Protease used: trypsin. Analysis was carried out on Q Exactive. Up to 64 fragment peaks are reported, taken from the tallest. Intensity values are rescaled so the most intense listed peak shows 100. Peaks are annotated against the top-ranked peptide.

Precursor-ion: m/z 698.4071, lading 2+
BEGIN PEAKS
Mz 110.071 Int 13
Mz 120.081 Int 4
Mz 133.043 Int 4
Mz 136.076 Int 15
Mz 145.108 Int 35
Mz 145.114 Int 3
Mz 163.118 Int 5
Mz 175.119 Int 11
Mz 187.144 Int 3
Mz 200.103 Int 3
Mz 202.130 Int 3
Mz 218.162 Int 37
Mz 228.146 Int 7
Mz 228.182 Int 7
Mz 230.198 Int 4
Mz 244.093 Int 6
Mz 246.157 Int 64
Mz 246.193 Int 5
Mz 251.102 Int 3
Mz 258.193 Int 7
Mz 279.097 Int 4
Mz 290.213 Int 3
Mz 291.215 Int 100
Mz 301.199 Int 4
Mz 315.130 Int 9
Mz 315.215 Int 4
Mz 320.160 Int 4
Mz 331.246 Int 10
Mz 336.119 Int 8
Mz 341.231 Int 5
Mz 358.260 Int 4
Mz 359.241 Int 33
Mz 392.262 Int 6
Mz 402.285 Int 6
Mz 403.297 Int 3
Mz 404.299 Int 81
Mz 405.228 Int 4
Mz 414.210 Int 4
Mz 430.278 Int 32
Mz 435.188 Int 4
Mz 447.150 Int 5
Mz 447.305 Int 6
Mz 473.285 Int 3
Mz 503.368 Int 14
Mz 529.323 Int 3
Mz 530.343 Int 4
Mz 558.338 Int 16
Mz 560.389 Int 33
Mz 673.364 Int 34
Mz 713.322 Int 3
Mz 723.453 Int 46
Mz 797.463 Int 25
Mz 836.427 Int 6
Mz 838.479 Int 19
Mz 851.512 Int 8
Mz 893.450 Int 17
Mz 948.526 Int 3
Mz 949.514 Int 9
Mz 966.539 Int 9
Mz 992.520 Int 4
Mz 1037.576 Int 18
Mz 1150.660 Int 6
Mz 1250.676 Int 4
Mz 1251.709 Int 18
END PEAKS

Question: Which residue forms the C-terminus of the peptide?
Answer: Lysine (K)

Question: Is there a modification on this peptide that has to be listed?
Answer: Yes, it carries an iTRAQ 4-plex tag on the N-terminus and an iTRAQ 4-plex tag on K10.

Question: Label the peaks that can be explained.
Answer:
ion	m/z
y1+	291.215
y2+	404.299
b1+	246.157
y5+	723.453
a1+	218.162
intact tag	145.108
b5+	673.364
y4+	560.389
b2+	359.241
b3+	430.278
y6+	838.479
y8+	1037.576
b7+	893.450
b4+	558.338
Imm-Y	136.076
y3+	503.368
a2+	331.246
y7+	966.539
y7-NH3+	949.514
int. AQD	315.130
int. DYG	336.119
y9+	1150.660
int. QD	244.093
b6+	836.427
a3+	402.285
b2-H2O+	341.231
a4+	530.343
int. DYGV	435.188
b8+	992.520
int. DY	279.097
int. YGV	320.160
y7-H2O+	948.526
int. AQ	200.103
int. DY-CO	251.102

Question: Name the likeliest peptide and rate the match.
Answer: [iTRAQ4plex]-TIAQDYGVLK[iTRAQ4plex] (prob. 0.99)